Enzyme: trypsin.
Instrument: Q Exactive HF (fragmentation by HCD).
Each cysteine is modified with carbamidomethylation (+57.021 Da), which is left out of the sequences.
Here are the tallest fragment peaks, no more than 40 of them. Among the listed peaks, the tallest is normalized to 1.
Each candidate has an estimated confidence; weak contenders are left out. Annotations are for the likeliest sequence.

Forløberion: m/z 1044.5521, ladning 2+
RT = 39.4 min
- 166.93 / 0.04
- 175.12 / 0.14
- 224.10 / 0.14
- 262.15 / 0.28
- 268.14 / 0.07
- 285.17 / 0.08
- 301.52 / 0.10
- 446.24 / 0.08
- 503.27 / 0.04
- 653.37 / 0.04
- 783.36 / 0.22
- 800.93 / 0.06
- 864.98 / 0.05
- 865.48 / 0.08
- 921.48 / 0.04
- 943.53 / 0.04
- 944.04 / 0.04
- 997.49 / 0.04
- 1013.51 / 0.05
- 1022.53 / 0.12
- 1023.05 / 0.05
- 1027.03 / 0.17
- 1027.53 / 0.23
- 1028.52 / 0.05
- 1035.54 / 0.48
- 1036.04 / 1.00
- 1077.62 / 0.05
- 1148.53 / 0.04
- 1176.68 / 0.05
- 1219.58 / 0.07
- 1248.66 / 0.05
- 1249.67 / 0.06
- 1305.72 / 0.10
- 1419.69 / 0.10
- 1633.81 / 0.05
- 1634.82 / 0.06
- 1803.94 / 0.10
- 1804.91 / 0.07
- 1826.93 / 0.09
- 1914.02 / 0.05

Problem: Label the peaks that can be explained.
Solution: y1 = 175.12, y2 = 262.15, b2-NH3 = 268.14, b2 = 285.17, b12^2 = 653.37, y6 = 783.36, precursor-H2O^2 = 1035.54, precursor-NH3^2 = 1036.04, b10 = 1077.62, y9 = 1148.53, b11 = 1176.68, y10 = 1219.58, b12 = 1305.72, y12 = 1419.69, y14 = 1633.81, y14 M+1 = 1634.82, y16 = 1803.94, b16 = 1826.93

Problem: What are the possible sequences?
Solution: QRGITISIAHVEYQTESR (confidence 99%)

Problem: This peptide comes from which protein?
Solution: Elongation factor Tu (tuf, A0ABY6ICY7), residues 60 to 77.

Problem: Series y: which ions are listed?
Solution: y1, y2, y6, y9, y10, y12, y14 and y16.